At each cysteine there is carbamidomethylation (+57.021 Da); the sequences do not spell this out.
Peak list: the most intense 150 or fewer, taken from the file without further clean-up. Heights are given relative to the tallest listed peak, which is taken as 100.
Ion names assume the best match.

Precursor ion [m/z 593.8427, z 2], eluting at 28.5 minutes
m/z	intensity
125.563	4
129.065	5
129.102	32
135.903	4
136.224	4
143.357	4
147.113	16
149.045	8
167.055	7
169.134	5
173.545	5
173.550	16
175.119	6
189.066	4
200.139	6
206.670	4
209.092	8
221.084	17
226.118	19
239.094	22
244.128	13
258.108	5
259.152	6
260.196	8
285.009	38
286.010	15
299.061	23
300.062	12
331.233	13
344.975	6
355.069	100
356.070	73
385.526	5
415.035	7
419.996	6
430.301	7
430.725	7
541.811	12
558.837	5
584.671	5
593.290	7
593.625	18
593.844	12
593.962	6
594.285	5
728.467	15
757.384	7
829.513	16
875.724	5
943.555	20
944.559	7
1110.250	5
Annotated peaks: y1-H2O (129.102), y1 (147.113), b2-H2O (226.118), b2 (244.128), y2 (260.196), y3 (331.233), y4 (430.301), p++ (593.844), y7 (728.467), b7 (757.384), y8 (829.513), y9 (943.555), y9 isotope (944.559)
ID: DKNTGQLVALK 0.99
Mods: none
Elemental formula: C51H91N15O17
Theoretical neutral mass: 1185.6717 Da
Mass error: -0.7 ppm
Intensity explained: 27%
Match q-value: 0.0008
Observed mass: 1185.671 Da
Residues the ladder does not order: D1-K2, G5-L7

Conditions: Digested with trypsin. Note that the instrument was Orbitrap Fusion.